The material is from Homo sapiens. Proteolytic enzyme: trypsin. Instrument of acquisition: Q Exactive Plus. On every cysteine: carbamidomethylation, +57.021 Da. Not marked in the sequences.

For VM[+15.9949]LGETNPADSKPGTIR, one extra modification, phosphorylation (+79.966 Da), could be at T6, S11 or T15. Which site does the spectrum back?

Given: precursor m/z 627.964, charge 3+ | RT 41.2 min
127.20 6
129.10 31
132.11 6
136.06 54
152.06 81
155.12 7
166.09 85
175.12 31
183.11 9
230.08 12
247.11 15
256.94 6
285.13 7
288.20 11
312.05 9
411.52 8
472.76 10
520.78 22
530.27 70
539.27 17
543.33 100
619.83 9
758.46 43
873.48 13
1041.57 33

The modification is assigned to T6: VM[+15.9949]LGET[+79.9663]NPADSKPGTIR. On the basis of y7+ at 758.46, y8+ at 873.48 and y10+ at 1041.57, the site that fits is T6, not S11. y5+ at 543.33, y7+ at 758.46 and y10+ at 1041.57 can be explained by T6 but not by T15.

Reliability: 99%
Marked peaks:
543.33 → y5+
758.46 → y7+
1041.57 → y10+
175.12 → y1+
247.11 → b2+
873.48 → y8+
288.20 → y2+
472.76 → y9++
619.83 → y12-H3PO4++
183.11 → b2-CH4SO+